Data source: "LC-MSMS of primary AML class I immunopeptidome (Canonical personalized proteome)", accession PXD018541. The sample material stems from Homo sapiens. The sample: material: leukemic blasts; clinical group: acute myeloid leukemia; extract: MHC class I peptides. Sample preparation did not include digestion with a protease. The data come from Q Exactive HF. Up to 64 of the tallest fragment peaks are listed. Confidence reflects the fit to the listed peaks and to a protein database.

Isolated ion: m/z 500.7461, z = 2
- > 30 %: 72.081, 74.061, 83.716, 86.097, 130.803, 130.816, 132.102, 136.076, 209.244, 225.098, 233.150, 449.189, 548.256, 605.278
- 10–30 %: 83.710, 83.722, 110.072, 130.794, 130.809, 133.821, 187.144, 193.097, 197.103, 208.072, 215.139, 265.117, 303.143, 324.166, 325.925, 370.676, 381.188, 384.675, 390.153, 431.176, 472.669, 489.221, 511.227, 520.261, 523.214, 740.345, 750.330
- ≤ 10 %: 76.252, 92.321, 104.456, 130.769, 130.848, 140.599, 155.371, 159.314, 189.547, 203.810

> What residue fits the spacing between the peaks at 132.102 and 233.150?
Subtraction gives 101.048, which matches the residue mass of threonine (T) (101.048).

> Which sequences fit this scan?
SHSHVGYTL - confident

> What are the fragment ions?
132.102  y1
233.150  y2
225.098  b2
449.189  b4
548.256  b5
605.278  b6
303.143  b6^2+
384.675  b7^2+
215.139  y2-H2O
431.176  b4-H2O
750.330  b7-H2O
197.103  a2
520.261  a5
265.117  internal YT
324.166  internal SHV
381.188  internal SHVG
72.081  imm(V)
74.061  imm(T)
86.097  imm(L/I)
110.072  imm(H)
136.076  imm(Y)

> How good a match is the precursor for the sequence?
The m/z should be 500.7460 in theory, so the error is +0.3 ppm.

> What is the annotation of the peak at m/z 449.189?
The ion observed at m/z 449.189 is b4. It represents the first 4 residues (SHSH), charge 1+.